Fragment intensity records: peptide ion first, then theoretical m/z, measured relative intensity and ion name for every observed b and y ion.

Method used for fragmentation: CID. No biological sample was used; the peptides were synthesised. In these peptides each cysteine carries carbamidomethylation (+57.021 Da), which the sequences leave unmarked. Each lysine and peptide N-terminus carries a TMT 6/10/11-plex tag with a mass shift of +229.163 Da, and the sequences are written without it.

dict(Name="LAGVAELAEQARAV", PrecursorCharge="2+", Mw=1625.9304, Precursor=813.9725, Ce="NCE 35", ions=[(343.254, 34, "b1"), (345.224, 3, "y3"), (414.291, 31, "b2"), (416.262, 5, "y4"), (429.246, 16, "y8 2+"), (471.313, 42, "b3"), (544.320, 36, "y5"), (570.381, 50, "b4"), (641.418, 43, "b5"), (642.849, 2, "y13 2+"), (673.363, 14, "y6"), (719.914, 84, "b12 2+"), (744.400, 24, "y7"), (755.433, 43, "b13 2+"), (770.461, 78, "b6"), (857.484, 57, "y8"), (883.545, 48, "b7"), (954.582, 39, "b8"), (986.527, 32, "y9"), (1057.564, 84, "y10"), (1083.625, 71, "b9"), (1156.632, 19, "y11"), (1211.683, 11, "b10"), (1213.654, 68, "y12"), (1282.720, 8, "b11"), (1284.691, 100, "y13")])

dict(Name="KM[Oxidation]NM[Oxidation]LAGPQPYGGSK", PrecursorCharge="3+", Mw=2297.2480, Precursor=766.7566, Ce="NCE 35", ions=[(419.237, 19, "y6 2+"), (520.329, 6, "y3"), (531.793, 12, "y8 2+"), (554.817, 12, "b5 2+"), (560.303, 12, "y9 2+"), (577.351, 31, "y4"), (587.428, 19, "b1"), (590.335, 25, "b6 2+"), (618.846, 19, "b7 2+"), (667.372, 12, "b8 2+"), (731.402, 100, "b9 2+"), (734.464, 19, "b2"), (740.414, 25, "y5"), (837.467, 88, "y6"), (861.460, 12, "b11 2+"), (889.970, 6, "b12 2+"), (1062.578, 12, "y8"), (1119.600, 19, "y9"), (1179.663, 6, "b6"), (1236.684, 6, "b7")])

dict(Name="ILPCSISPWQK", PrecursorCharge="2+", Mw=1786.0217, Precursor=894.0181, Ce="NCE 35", ions=[(343.254, 31, "b1"), (376.276, 8, "y1"), (456.338, 50, "b2"), (504.334, 6, "y2"), (553.391, 1, "b3"), (666.353, 6, "y9 2+"), (690.414, 4, "y3"), (713.422, 5, "b4"), (722.895, 10, "y10 2+"), (787.466, 42, "y4"), (800.454, 11, "b5"), (874.498, 33, "y5"), (913.538, 12, "b6"), (987.582, 6, "y6"), (1000.570, 21, "b7"), (1074.615, 9, "y7"), (1234.645, 5, "y8"), (1283.702, 4, "b9"), (1331.698, 100, "y9"), (1411.760, 6, "b10"), (1444.782, 23, "y10")])

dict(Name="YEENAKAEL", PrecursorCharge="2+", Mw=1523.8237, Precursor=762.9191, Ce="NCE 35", ions=[(393.234, 7, "b1"), (522.276, 14, "b2"), (597.332, 47, "b6 2+"), (632.851, 27, "b7 2+"), (651.319, 15, "b3"), (689.440, 10, "y4"), (697.372, 100, "b8 2+"), (765.362, 2, "b4"), (836.399, 7, "b5"), (874.520, 14, "y6"), (1003.562, 15, "y7"), (1132.605, 12, "y8")])

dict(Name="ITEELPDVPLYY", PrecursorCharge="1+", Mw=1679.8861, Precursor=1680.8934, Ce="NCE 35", ions=[(555.281, 3, "y4"), (573.345, 10, "b3"), (702.387, 46, "b4"), (815.471, 74, "b5"), (866.429, 3, "y7"), (912.524, 2, "b6"), (979.513, 2, "y8"), (1027.551, 97, "b7"), (1108.556, 3, "y9"), (1126.619, 100, "b8"), (1223.672, 3, "b9"), (1336.756, 12, "b10"), (1499.819, 27, "b11")])

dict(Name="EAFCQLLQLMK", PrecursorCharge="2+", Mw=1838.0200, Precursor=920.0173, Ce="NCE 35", ions=[(359.213, 37, "b1"), (376.276, 72, "y1"), (430.250, 33, "b2"), (431.275, 2, "y5 2+"), (487.817, 2, "y6 2+"), (507.316, 68, "y2"), (577.318, 40, "b3"), (620.400, 76, "y3"), (631.862, 3, "y8 2+"), (705.396, 3, "y9 2+"), (737.349, 30, "b4"), (740.914, 1, "y10 2+"), (748.459, 77, "y4"), (861.543, 81, "y5"), (865.408, 67, "b5"), (974.627, 43, "y6"), (978.492, 84, "b6"), (1091.576, 75, "b7"), (1102.686, 30, "y7"), (1219.634, 100, "b8"), (1262.716, 55, "y8"), (1332.718, 56, "b9"), (1409.785, 32, "y9"), (1463.759, 57, "b10"), (1480.822, 45, "y10")])

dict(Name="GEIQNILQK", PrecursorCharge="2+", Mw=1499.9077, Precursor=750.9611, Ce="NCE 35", ions=[(287.192, 9, "b1"), (376.276, 56, "y1"), (416.234, 67, "b2"), (486.806, 8, "y6 2+"), (504.334, 55, "y2"), (529.318, 43, "b3"), (617.418, 100, "y3"), (657.377, 51, "b4"), (730.502, 31, "y4"), (771.420, 62, "b5"), (844.545, 48, "y5"), (884.504, 80, "b6"), (972.604, 55, "y6"), (997.588, 61, "b7"), (1085.688, 52, "y7"), (1125.646, 60, "b8"), (1214.731, 8, "y8")])

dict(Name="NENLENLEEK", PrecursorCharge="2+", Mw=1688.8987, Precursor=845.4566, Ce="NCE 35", ions=[(344.213, 34, "b1"), (376.276, 82, "y1"), (473.256, 66, "b2"), (505.318, 100, "y2"), (587.299, 65, "b3"), (634.361, 60, "y3"), (673.854, 10, "y9 2+"), (700.383, 58, "b4"), (747.445, 42, "y4"), (829.425, 92, "b5"), (861.488, 80, "y5"), (943.468, 50, "b6"), (990.531, 62, "y6"), (1056.552, 46, "b7"), (1103.615, 35, "y7"), (1185.595, 75, "b8"), (1217.657, 70, "y8"), (1314.637, 61, "b9"), (1346.700, 23, "y9")])